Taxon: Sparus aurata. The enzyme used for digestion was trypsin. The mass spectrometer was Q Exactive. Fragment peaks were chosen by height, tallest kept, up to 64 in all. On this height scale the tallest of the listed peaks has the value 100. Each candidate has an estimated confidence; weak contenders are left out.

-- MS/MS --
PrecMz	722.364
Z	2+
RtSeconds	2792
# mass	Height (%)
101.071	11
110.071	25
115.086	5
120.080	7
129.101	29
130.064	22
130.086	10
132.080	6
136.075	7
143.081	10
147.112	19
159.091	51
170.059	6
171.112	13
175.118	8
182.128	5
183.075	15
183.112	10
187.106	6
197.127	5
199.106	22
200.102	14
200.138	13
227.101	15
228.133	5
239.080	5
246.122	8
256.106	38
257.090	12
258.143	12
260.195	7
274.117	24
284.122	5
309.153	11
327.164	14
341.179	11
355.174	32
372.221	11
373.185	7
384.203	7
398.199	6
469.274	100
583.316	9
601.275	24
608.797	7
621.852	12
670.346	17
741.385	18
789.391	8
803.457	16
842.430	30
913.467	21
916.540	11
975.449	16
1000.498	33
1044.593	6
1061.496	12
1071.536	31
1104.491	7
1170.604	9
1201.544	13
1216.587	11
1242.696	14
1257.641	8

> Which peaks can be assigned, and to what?
147.112 [y1], 372.221 [y3], 469.274 [y4], 583.316 [y5], 670.346 [y6], 741.385 [y7], 842.430 [y8], 913.467 [y9], 1000.498 [y10], 1071.536 [y11], 1170.604 [y12], 1257.641 [y13], 274.117 [b2], 373.185 [b3], 975.449 [b10], 129.101 [y1-18], 130.086 [y1-17], 258.143 [y2-17], 256.106 [b2-18], 355.174 [b3-18], 246.122 [a2], 171.112 [int. VA], 187.106 [int. SV], 309.153 [int. NPP], 101.071 [imm(Q)], 159.091 [imm(W)]

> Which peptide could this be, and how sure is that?
  WSVASATASNPPQK (confident, 99%)
Looks chimeric with: AQPTQLGTQTGVIK, 2+, precursor 721.41. Ions: 200.102 [b2], 260.195 [y2], 398.199 [b4], 803.457 [y8], 916.540 [y9], 1044.593 [y10], 1242.696 [y12]